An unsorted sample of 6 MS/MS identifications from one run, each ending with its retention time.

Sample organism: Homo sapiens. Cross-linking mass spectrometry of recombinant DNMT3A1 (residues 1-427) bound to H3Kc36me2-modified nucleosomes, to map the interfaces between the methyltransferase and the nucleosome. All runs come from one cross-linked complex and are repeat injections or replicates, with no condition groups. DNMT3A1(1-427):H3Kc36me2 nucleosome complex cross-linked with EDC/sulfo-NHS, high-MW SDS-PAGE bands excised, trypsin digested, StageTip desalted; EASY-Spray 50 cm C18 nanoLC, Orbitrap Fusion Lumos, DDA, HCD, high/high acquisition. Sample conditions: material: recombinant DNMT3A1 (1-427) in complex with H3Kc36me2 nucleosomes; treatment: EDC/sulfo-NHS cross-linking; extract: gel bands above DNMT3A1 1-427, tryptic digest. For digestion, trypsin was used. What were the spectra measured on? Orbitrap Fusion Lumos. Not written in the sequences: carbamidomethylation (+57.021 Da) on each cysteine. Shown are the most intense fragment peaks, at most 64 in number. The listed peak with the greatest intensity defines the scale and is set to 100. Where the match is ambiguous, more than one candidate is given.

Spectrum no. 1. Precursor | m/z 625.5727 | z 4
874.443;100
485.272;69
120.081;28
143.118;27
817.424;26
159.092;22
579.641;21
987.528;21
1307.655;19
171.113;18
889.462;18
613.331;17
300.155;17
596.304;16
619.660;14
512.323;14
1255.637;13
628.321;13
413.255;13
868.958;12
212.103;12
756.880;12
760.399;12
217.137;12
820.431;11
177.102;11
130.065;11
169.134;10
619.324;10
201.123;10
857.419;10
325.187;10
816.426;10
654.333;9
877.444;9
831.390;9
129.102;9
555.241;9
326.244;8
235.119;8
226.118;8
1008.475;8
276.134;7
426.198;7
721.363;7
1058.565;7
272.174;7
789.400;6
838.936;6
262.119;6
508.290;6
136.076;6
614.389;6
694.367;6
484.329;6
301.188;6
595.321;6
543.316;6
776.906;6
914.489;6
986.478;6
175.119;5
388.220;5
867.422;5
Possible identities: {"AVEVQNKPM(ox)IEWALGGFQPSGPK": "secure, 98%"}
Identified fragments: 120.081 [immonium F] | 129.102 [y1-H2O] | 143.118 [a2] | 159.092 [immonium W] | 171.113 [b2] | 226.118 [int(QP)] | 262.119 [int(GGF)] | 276.134 [int(FQ)] | 300.155 [b3] | 301.188 [y3] | 388.220 [y4] | 485.272 [y5] | 595.321 [y6-H2O] | 596.304 [y6-NH3] | 613.331 [y6] | 628.321 [b11^2] | 721.363 [b12^2] | 756.880 [b13^2] | 760.399 [y7] | 817.424 [y8] | 857.419 [y9-NH3] | 874.443 [y9] | 987.528 [y10] | 1058.565 [y11] | 1255.637 [b11]
Elution time: 91.6 minutes

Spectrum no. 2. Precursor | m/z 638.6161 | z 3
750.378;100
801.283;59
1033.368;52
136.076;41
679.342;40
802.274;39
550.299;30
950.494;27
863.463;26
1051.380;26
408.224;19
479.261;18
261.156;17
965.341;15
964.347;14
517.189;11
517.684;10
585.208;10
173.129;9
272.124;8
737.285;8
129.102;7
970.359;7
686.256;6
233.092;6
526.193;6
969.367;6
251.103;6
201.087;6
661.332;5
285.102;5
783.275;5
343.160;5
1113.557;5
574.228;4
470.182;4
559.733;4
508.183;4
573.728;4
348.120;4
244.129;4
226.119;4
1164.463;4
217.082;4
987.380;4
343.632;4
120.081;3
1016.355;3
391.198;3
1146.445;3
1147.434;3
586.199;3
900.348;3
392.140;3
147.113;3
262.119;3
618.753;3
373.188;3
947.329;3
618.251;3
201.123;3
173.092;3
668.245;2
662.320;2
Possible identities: {"HM(ox)NADTDYSIAEAAFNK": "secure, 98%"}
Identified fragments: 120.081 [immonium F] | 129.102 [y1-H2O] | 136.076 [immonium Y] | 147.113 [y1] | 173.092 [int(AE-CO)] | 173.129 [int(SI-CO)] | 201.087 [int(AE)] | 201.123 [int(SI)] | 217.082 [int(DT)] | 233.092 [int(YS-H2O)] | 244.129 [y2-NH3] | 251.103 [int(YS)] | 261.156 [y2] | 262.119 [int(FN)] | 272.124 [int(AEA)] | 285.102 [b2] | 343.160 [int(AEAA)] | 343.632 [b6^2] | 391.198 [y3-NH3] | 392.140 [b7-H2O^2] | 408.224 [y3] | 470.182 [b4] | 479.261 [y4] | 517.189 [b9-H2O^2] | 517.684 [b9-NH3^2] | 526.193 [b9^2] | 550.299 [y5] | 573.728 [b10-H2O^2] | 574.228 [b10-H2O^2 iso1] | 585.208 [b5] | 618.251 [b11^2] | 618.753 [b11^2 iso1] | 661.332 [y6-H2O] | 662.320 [y6-NH3] | 668.245 [b6-H2O] | 679.342 [y6] | 686.256 [b6] | 737.285 [b7-CH4SO] | 750.378 [y7] | 783.275 [b7-H2O] | 801.283 [b7] | 863.463 [y8] | 900.348 [b8-CH4SO] | 950.494 [y9] | 964.347 [b8] | 965.341 [b8 iso1] | 987.380 [b9-CH4SO] | 1033.368 [b9-H2O] | 1051.380 [b9] | 1113.557 [y10] | 1146.445 [b10-H2O] | 1147.434 [b10-NH3] | 1164.463 [b10]
Elution time: 75.7 minutes

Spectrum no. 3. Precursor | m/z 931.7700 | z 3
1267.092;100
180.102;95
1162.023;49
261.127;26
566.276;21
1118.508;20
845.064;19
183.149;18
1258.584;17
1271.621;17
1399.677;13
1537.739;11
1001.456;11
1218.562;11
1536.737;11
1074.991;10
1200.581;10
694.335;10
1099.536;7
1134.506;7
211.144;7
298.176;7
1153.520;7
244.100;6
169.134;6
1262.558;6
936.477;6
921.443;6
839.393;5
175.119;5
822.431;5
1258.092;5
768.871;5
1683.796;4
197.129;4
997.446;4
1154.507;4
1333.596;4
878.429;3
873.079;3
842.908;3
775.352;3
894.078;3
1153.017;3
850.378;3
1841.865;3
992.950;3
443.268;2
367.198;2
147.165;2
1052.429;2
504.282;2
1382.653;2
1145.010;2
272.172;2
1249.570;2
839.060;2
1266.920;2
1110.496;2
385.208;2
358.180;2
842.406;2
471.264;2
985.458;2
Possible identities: {"LM(ox)PLSSFCSAFHQATYNKQPMYR": "secure, 99%"}
Identified fragments: 175.119 [y1] | 183.149 [int(PL-CO)] | 197.129 [b2-CH4SO] | 211.144 [int(PL)] | 261.127 [b2] | 298.176 [int(PLS)] | 358.180 [b3] | 385.208 [int(PLSS)] | 443.268 [a4] | 471.264 [b4] | 566.276 [y4] | 694.335 [y5] | 768.871 [y12^2] | 822.431 [y6] | 842.406 [y13^2] | 842.908 [y13^2 iso1] | 845.064 [y21^3] | 894.078 [y22^3] | 921.443 [y15^2] | 936.477 [y7] | 992.950 [y16-NH3^2] | 1001.456 [y16^2] | 1074.991 [y17^2] | 1099.536 [y8] | 1110.496 [b10] | 1118.508 [y18^2] | 1153.017 [y19-H2O^2] | 1153.520 [y19-NH3^2] | 1162.023 [y19^2] | 1200.581 [y9] | 1218.562 [y20^2] | 1258.092 [y21-H2O^2] | 1258.584 [y21-NH3^2] | 1267.092 [y21^2] | 1271.621 [y10] | 1382.653 [y11-NH3] | 1399.677 [y11] | 1536.737 [y12] | 1537.739 [y12 iso1] | 1683.796 [y13] | 1841.865 [y15]
Elution time: 80.7 minutes

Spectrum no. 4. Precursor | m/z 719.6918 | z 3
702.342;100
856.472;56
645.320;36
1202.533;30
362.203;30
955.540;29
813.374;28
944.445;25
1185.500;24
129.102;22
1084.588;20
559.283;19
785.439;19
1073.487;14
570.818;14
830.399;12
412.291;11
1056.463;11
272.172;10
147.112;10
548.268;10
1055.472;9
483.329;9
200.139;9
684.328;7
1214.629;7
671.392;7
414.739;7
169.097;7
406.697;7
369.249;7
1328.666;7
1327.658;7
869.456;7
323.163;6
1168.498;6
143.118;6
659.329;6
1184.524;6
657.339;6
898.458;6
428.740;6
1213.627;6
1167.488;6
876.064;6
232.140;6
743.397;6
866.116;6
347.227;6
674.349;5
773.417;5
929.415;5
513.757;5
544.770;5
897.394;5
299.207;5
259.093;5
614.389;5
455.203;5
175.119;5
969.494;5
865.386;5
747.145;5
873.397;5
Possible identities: {"AKVIAGMNAVEENQGPGESQK": "secure, 99%"}
Identified fragments: 129.102 [y1-H2O] | 147.112 [y1] | 200.139 [b2] | 259.093 [int(EE)] | 299.207 [b3] | 323.163 [y6^2] | 362.203 [y3] | 406.697 [y8-H2O^2] | 412.291 [b4] | 428.740 [b9^2] | 483.329 [b5] | 548.268 [y5] | 645.320 [y6] | 671.392 [b7] | 684.328 [y7-H2O] | 702.342 [y7] | 785.439 [b8] | 813.374 [y8-NH3] | 830.399 [y8] | 856.472 [b9] | 873.397 [y17^2] | 944.445 [y9] | 955.540 [b10] | 1055.472 [y10-H2O] | 1056.463 [y10-NH3] | 1073.487 [y10] | 1084.588 [b11] | 1184.524 [y11-H2O] | 1185.500 [y11-NH3] | 1202.533 [y11] | 1213.627 [b12] | 1214.629 [b12 iso1] | 1327.658 [b13] | 1328.666 [b13 iso1]
Elution time: 54.1 minutes

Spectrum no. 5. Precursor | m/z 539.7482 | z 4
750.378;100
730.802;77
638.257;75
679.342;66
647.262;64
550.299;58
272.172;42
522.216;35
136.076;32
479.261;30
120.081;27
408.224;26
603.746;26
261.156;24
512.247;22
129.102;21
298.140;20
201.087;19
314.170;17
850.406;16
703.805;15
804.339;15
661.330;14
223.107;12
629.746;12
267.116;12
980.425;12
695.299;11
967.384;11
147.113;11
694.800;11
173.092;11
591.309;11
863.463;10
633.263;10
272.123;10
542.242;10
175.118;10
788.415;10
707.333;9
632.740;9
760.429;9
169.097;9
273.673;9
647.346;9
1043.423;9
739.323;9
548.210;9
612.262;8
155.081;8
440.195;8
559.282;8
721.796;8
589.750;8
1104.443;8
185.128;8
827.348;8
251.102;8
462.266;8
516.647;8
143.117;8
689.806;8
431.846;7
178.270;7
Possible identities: {"NKHM(ox)NADTDYSIAEAAFNK": "secure, 98%"}
Identified fragments: 120.081 [immonium F] | 129.102 [y1-H2O] | 136.076 [immonium Y] | 147.113 [y1] | 173.092 [int(AE-CO)] | 185.128 [int(IA)] | 201.087 [int(AE)] | 223.107 [int(YS-CO)] | 251.102 [int(YS)] | 261.156 [y2] | 272.123 [int(AEA)] | 314.170 [int(IAE)] | 408.224 [y3] | 431.846 [b11^3] | 479.261 [y4] | 522.216 [b9^2] | 550.299 [y5] | 603.746 [b10^2] | 638.257 [b11-H2O^2] | 647.262 [b11^2] | 661.330 [y6-H2O] | 679.342 [y6] | 694.800 [b12-H2O^2] | 695.299 [b6-NH3] | 703.805 [b12^2] | 739.323 [b13^2] | 750.378 [y7] | 827.348 [b7] | 863.463 [y8] | 1043.423 [b9]
Elution time: 61.2 minutes

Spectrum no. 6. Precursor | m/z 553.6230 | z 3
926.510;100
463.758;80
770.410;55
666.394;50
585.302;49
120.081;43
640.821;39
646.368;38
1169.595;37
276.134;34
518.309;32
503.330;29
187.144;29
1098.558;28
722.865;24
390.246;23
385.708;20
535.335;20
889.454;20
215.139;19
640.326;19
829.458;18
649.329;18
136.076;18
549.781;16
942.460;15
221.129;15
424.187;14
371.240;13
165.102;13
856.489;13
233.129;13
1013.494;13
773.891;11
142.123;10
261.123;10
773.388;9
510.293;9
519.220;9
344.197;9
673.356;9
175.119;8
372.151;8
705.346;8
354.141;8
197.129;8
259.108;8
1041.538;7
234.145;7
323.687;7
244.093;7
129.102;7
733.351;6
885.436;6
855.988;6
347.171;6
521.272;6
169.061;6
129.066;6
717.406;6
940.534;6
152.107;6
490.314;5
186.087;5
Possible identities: {"LTFQAGDPYYISKR": "secure, 99%"}
Identified fragments: 120.081 [immonium F] | 129.066 [int(AG)] | 136.076 [immonium Y] | 175.119 [y1] | 187.144 [a2] | 197.129 [b2-H2O] | 215.139 [b2] | 233.129 [int(PY-CO)] | 244.093 [int(AGD)] | 261.123 [int(PY)] | 276.134 [int(FQ)] | 344.197 [b3-H2O] | 347.171 [int(FQA)] | 372.151 [int(QAGD)] | 390.246 [y3] | 424.187 [int(PYY)] | 463.758 [y7^2] | 503.330 [y4] | 521.272 [y8^2] | 549.781 [y9^2] | 585.302 [y10^2] | 640.326 [y11-H2O^2] | 640.821 [y11-NH3^2] | 649.329 [y11^2] | 666.394 [y5] | 722.865 [y12^2] | 733.351 [b7] | 773.388 [y13^2] | 773.891 [y13^2 iso1] | 829.458 [y6] | 926.510 [y7] | 1041.538 [y8] | 1098.558 [y9] | 1169.595 [y10]
Elution time: 71.3 minutes